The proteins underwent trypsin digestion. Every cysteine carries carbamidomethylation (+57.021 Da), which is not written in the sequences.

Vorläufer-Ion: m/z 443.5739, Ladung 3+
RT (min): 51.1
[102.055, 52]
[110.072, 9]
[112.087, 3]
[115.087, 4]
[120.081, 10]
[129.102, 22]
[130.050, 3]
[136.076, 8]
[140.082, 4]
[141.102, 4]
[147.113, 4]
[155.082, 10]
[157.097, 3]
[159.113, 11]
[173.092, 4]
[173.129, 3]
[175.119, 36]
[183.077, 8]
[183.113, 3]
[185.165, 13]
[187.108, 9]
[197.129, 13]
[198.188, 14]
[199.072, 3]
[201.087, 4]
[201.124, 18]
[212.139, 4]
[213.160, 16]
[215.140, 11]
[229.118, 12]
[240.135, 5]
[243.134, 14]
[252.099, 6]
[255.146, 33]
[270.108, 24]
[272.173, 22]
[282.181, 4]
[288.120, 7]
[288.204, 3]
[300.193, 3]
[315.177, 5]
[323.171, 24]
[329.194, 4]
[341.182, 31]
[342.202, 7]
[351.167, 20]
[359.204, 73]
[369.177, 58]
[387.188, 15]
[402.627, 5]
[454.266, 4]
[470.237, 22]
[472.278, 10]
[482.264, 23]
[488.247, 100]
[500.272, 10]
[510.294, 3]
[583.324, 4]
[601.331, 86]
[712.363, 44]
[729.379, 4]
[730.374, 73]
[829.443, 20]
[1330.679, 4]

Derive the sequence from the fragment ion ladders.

Precursor m/z = 443.5739, charge = 3+, neutral mass = 1327.700 Da.

y ladder, read from the C-terminal end, beginning with water plus a proton (19.018):
y1 175.119: +156.101 = R
y2 272.173: +97.054 = P
y3 359.204: +87.031 = S
y4 488.247: +129.043 = E
y5 601.331: +113.084 = L/I
y6 730.374: +129.043 = E
y7 829.443: +99.069 = V
Step from the last y ion to MH+: 499.26 = a gap that this step does not resolve

Beginning at a proton (1.007), read the b ions from the N-terminus:
b2 201.087: +200.080 = maybe A + E; order not shown
b3 288.120: +87.033 = S
b4 387.188: +99.068 = V
b5 500.272: +113.084 = L/I

Partial sequence: [gap 200.080]SVLVELESPR. Any L could be I.

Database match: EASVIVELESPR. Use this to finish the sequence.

The gap of 200.080 is EA, calculated 200.080.
Peptide mass: 1327.698 Da (calculated).

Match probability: 99%
Ion assignments:
- a1, 102.055
- imm(R-NH3), 112.087
- int(SV-CO), 159.113
- a2, 173.092
- y1, 175.119
- b2-H2O, 183.077
- int(VI-CO), 185.165
- int(SV), 187.108
- b2, 201.087
- int(VE-CO), 201.124
- int(VI), 213.160
- int(EL-CO), 215.140
- int(VE), 229.118
- int(EL), 243.134
- y2-NH3, 255.146
- b3-H2O, 270.108
- y2, 272.173
- int(SVI-H2O), 282.181
- b3, 288.120
- int(SVI), 300.193
- int(IVE), 342.202
- y3, 359.204
- b4-H2O, 369.177
- b4, 387.188
- y4-H2O, 470.237
- a5, 472.278
- b5-H2O, 482.264
- y4, 488.247
- b5, 500.272
- y5-H2O, 583.324
- y5, 601.331
- y6-H2O, 712.363
- y6, 730.374
- y7, 829.443